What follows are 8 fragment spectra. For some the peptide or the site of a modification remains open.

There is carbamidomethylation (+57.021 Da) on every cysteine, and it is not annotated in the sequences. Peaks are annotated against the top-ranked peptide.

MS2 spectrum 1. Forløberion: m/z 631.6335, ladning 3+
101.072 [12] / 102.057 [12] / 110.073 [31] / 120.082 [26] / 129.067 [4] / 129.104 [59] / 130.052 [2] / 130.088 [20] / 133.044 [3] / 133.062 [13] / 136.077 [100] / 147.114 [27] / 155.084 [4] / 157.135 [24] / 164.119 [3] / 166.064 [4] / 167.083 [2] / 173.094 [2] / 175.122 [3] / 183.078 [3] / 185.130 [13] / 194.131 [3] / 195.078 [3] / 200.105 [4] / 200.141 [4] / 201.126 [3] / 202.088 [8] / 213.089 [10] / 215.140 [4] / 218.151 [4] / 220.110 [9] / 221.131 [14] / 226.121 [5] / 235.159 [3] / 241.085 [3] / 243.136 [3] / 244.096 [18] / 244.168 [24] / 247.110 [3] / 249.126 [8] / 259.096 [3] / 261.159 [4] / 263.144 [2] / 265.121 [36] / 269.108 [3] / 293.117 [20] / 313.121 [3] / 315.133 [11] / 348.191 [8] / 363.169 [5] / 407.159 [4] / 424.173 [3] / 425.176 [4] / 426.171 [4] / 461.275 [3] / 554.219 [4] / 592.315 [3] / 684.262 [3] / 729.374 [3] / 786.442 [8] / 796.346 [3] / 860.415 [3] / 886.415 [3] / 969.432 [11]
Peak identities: 147.114 [y1]; 261.159 [y2]; 348.191 [y3]; 461.275 [y4]; 592.315 [y5]; 729.374 [y6]; 860.415 [y7]; 185.130 [b2]; 129.104 [y1-H2O]; 130.088 [y1-NH3]; 886.415 [b8-H2O]; 157.135 [a2]; 315.133 [internal ADQ]; 363.169 [internal AQY]; 101.072 [imm. Q]; 110.073 [imm. H]; 136.077 [imm. Y]
Candidate peptides:
1. IADQAQYNQMHMLSNK as its M+1 isotope	low
2. IADQAQYN(deam)QMHMLSNK	very low
3. IADQAQ(deam)YNQMHMLSNK	very low
4. IADQAQYNQ(deam)MHMLSNK	very low

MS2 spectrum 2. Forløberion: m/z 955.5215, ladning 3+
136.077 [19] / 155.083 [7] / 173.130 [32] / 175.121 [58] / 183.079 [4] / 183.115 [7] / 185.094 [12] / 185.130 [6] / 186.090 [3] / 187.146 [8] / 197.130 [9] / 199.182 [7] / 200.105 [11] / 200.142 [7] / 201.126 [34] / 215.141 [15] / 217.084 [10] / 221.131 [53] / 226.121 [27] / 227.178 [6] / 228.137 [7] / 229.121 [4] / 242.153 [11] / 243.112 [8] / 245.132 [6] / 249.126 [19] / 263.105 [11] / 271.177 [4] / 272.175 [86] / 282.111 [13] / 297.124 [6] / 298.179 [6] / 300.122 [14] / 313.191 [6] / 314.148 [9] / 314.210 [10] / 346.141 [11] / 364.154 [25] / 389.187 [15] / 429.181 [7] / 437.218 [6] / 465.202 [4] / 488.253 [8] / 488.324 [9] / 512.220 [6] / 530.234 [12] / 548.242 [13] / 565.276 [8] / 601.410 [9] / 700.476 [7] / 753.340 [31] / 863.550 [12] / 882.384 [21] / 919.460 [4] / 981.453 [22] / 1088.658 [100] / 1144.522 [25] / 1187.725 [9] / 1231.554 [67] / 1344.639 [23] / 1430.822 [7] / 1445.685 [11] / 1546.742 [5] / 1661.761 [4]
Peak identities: nothing assigned
Candidate peptides: no reliable match

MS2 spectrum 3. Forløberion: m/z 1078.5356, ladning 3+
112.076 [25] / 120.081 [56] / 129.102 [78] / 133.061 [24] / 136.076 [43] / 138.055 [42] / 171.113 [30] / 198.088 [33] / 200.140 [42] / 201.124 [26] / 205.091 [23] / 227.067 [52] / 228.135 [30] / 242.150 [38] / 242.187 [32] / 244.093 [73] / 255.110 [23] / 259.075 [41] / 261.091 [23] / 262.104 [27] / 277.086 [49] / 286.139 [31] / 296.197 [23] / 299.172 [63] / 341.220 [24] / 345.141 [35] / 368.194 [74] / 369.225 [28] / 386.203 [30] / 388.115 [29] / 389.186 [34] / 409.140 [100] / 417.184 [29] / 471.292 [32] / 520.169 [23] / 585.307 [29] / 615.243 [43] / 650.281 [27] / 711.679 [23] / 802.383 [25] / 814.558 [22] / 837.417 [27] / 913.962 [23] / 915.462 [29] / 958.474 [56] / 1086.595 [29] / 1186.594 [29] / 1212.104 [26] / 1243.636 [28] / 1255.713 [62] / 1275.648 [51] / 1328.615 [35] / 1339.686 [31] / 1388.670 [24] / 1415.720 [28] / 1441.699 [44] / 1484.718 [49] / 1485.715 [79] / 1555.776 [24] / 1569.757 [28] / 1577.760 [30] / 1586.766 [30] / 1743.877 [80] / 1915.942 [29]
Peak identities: nothing assigned
Candidate peptides: no peptide assigned

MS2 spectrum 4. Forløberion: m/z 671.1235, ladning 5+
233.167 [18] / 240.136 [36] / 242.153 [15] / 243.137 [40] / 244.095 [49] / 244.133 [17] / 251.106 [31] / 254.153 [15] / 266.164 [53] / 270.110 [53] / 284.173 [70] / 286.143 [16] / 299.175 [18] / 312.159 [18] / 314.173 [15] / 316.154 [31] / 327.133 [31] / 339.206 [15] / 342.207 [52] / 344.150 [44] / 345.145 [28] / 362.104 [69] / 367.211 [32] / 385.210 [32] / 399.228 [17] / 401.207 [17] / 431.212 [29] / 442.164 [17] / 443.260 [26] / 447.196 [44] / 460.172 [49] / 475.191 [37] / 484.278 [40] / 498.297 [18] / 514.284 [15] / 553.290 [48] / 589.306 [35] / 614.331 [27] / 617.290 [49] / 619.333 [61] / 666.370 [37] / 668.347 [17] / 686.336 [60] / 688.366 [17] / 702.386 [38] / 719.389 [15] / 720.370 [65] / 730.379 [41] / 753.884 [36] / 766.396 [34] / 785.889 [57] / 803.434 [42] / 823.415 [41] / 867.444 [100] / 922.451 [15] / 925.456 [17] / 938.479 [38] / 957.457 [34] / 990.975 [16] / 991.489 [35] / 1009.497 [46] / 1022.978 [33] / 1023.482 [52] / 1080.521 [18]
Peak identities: 284.173 [y2]; 431.212 [y3]; 617.290 [y4]; 730.379 [y5]; 244.133 [y5+++]; 867.444 [y6]; 619.333 [y9++]; 720.370 [y11++]; 785.889 [y12++]; 957.457 [y15++]; 1022.978 [y16++]; 342.207 [b3]; 443.260 [b4]; 514.284 [b5]; 686.336 [b7]; 266.164 [y2-H2O]; 367.211 [y3-CH4SO]; 666.370 [y5-CH4SO]; 803.434 [y6-CH4SO]; 688.366 [y11-CH4SO++]; 753.884 [y12-CH4SO++]; 925.456 [y15-CH4SO++]; 990.975 [y16-CH4SO++]; 553.290 [b6-H2O]; 668.347 [b7-H2O]; 244.095 [internal AGD]; 299.175 [internal ANI]; 316.154 [internal SDL]; 344.150 [internal DDI]; 345.145 [internal DTAG]; 362.104 [internal MDD]; 401.207 [internal IDTA]; 447.196 [internal DIMS]; 475.191 [internal IMDD]; 991.489 [y16-CH4SO++ M+1]; 1023.482 [y16++ M+1]
Candidate peptides:
1. LIDTAGDYGTANIMDDIMSDLEKHLWM(ox)HK as its M+2 isotope	medium
2. LIDTAGDYGTAN(deam)IMDDIMSDLEKHLWM(ox)HK as its M+1 isotope	very low
3. LIDTAGDYGTANIMDDIMSDLEKHLW(ox)MHK as its M+2 isotope	very low

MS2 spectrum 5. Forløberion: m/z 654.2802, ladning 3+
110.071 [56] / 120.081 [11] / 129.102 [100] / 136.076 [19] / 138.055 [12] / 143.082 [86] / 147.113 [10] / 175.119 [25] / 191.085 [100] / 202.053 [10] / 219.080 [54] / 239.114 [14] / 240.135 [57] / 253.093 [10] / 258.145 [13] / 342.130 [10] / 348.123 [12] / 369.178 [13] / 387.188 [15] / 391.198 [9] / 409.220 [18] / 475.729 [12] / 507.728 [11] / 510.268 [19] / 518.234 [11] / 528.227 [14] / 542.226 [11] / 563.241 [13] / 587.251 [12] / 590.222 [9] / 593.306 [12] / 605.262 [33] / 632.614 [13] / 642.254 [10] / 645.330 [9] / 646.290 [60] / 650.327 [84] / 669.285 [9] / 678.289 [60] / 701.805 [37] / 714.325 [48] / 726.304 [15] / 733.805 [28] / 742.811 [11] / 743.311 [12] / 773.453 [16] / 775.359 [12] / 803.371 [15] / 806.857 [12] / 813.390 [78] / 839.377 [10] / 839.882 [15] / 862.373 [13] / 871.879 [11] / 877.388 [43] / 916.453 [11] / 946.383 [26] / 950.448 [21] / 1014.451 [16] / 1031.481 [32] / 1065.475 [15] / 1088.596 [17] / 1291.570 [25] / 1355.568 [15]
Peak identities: 175.119 [y1]; 409.220 [y3]; 510.268 [y4]; 714.325 [y6]; 877.388 [y7]; 1014.451 [y8]; 507.728 [y8++]; 1355.568 [y11]; 678.289 [y11++]; 742.811 [y12++]; 806.857 [y13++]; 219.080 [b2]; 348.123 [b3]; 605.262 [b5]; 946.383 [b8]; 542.226 [b9++]; 593.306 [y5-CH4SO]; 650.327 [y6-CH4SO]; 813.390 [y7-CH4SO]; 950.448 [y8-CH4SO]; 475.729 [y8-CH4SO++]; 1065.475 [y9-CH4SO]; 1291.570 [y11-CH4SO]; 646.290 [y11-CH4SO++]; 669.285 [y11-H2O++]; 733.805 [y12-H2O++]; 862.373 [y14-H2O++]; 587.251 [b5-H2O]; 191.085 [a2]; 632.614 [parent-CH4SO+++]; 240.135 [internal EK-H2O]; 253.093 [internal DH]; 258.145 [internal EK]; 342.130 [internal PED]; 369.178 [internal EKE-H2O]; 387.188 [internal EKE]; 518.234 [internal MEKE]; 642.254 [internal PEDHY]; 110.071 [imm. H]; 120.081 [imm. F]; 136.076 [imm. Y]; 743.311 [y12++ M+1]
Candidate peptides:
1. SMEKEPEDHYGM(ox)TSFR as its M+1 isotope	high
Explained intensity: 70% | Residues whose order the peaks leave open: S1-M2, P6-D8, G11-M12, S14-F15

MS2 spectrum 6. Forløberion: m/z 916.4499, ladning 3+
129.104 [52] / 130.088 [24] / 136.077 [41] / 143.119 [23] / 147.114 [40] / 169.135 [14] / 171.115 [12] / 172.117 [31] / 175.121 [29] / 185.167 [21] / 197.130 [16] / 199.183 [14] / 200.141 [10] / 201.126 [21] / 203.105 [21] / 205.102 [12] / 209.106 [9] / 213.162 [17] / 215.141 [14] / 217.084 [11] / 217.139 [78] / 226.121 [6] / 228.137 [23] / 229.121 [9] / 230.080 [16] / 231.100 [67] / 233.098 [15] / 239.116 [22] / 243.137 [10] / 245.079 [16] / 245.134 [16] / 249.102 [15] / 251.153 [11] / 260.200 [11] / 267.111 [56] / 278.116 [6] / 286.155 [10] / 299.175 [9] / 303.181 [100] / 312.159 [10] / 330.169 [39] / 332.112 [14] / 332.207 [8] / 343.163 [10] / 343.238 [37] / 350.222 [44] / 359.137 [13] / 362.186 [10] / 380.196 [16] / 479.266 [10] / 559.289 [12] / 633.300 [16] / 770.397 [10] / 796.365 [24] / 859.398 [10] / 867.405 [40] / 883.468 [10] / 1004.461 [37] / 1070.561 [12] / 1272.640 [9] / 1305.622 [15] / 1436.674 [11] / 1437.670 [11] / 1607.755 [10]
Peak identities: nothing assigned
Candidate peptides: no reliable match

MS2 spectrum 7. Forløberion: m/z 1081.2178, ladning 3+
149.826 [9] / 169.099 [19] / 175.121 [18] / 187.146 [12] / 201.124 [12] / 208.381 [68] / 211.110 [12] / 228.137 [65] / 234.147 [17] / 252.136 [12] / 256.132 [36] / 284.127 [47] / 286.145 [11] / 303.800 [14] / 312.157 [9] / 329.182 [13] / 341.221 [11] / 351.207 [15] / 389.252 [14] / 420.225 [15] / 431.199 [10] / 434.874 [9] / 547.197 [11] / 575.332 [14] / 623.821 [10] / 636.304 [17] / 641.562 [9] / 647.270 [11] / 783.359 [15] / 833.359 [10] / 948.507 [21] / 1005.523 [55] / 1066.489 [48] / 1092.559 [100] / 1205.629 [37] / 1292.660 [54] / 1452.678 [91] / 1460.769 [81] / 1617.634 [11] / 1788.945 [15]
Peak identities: nothing assigned
Candidate peptides: none found

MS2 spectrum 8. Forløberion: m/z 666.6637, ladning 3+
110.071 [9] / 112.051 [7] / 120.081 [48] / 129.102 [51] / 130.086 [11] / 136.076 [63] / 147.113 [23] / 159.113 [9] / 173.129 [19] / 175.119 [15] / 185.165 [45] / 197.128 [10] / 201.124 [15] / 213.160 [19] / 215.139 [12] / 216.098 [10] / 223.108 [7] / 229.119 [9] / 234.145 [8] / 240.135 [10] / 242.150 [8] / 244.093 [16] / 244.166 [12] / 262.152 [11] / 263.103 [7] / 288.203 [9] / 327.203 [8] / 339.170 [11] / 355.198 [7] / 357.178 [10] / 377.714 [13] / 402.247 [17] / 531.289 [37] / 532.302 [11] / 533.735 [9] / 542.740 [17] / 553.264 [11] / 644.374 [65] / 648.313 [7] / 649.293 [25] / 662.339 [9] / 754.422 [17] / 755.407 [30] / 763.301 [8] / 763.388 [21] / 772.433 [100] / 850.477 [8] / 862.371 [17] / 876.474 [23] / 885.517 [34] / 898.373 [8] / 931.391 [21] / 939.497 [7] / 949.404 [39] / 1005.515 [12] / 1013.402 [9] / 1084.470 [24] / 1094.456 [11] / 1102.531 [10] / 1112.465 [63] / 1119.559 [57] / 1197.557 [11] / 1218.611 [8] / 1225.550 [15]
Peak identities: nothing assigned
Candidate peptides: unidentified

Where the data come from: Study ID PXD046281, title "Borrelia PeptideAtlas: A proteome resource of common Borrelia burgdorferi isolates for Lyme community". The material is from Borreliella burgdorferi. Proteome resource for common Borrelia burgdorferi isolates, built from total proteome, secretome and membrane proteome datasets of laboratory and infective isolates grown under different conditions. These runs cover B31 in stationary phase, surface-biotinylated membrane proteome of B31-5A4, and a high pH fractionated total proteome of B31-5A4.